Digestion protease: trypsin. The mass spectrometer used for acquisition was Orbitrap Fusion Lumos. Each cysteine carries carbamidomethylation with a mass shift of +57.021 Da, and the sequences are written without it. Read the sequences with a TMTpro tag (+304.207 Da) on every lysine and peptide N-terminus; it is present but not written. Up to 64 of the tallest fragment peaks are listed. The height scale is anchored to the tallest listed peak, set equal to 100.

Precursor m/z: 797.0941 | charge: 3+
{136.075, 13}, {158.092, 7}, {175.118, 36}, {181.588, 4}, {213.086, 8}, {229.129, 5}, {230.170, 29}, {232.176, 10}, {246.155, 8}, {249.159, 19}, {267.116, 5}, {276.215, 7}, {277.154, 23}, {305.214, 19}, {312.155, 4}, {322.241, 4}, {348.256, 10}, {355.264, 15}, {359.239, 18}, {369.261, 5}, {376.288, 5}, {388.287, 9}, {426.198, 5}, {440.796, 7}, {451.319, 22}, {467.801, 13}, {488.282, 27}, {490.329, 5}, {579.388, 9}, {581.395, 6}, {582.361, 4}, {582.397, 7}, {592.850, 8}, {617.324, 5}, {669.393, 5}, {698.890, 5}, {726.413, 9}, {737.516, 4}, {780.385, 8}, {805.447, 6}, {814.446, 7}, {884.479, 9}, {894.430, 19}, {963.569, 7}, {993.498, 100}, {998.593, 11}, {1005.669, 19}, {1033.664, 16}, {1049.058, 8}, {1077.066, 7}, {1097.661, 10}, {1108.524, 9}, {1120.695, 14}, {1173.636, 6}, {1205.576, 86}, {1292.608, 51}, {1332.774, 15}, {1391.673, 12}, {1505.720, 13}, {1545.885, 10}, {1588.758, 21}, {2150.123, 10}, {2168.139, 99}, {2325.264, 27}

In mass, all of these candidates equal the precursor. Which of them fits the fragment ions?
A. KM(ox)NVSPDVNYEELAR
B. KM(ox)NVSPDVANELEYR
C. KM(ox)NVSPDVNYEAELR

A, KM(ox)NVSPDVNYEELAR.

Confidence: 99%
Annotated peaks:
y1+: 175.118
y2+: 246.155
y3+: 359.239
y4+: 488.282
y5+: 617.324
y6+: 780.385
y7+: 894.430
y8+: 993.498
y9+: 1108.524
y10+: 1205.576
y11+: 1292.608
y12+: 1391.673
y13+: 1505.720
b1+: 737.516
b1++: 369.261
b3+: 998.593
b4+: 1097.661
b5++: 592.850
b7++: 698.890
b9++: 805.447
y1-NH3+: 158.092
y2-NH3+: 229.129
y14-CH4SO+: 1588.758
b4-CH4SO+: 1033.664
b5-CH4SO+: 1120.695
b7-CH4SO+: 1332.774
b9-CH4SO+: 1545.885
int(PD): 213.086
int(PDV): 312.155
int(PDVN): 426.198
imm Y: 136.075
whole tag: 305.214